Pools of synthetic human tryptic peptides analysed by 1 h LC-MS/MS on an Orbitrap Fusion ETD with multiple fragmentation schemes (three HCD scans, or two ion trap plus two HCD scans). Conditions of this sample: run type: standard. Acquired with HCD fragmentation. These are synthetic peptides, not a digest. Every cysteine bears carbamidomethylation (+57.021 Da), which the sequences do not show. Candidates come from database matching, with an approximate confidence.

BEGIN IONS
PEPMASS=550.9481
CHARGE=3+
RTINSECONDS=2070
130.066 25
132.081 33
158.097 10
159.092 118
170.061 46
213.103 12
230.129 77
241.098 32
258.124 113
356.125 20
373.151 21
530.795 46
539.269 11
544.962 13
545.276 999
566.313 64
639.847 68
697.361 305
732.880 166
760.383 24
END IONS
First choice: WADFAGRPEPLTYK (probable, 90%)
Modified residues: none
Elemental formula: C78H111N19O21
Theoretical neutral mass: 1649.8202 Da
Share of listed intensity explained: 90%
Cleavages seen: 5 of 13
Neutral mass: 1649.822 Da
Stretches of unproven order: G6-K14
Peak annotations: y9^2+ = 530.795; y10^2+ = 566.313; y11^2+ = 639.847; y12^2+ = 697.361; y13^2+ = 732.880; b2 = 258.124; b3 = 373.151; a2 = 230.129; parent-NH3^3+ = 545.276; immonium W = 159.092